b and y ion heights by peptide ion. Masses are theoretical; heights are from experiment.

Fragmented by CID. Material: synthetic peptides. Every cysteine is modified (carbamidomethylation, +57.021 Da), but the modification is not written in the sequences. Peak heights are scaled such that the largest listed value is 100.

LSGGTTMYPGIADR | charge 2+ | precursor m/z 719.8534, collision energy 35
290.146 | 5% = y2
361.183 | 19% = y3
474.267 | 3% = y4
517.262 | 2% = b6
531.289 | 7% = y5
562.774 | 1% = y10²⁺
591.285 | 3% = y11²⁺
619.795 | 3% = y12²⁺
628.341 | 100% = y6
648.302 | 9% = b7
663.311 | 15% = y13²⁺
791.405 | 43% = y7
811.365 | 16% = b8
908.418 | 2% = b9
965.440 | 2% = b10
1078.524 | 11% = b11
1149.561 | 4% = b12
1264.588 | 5% = b13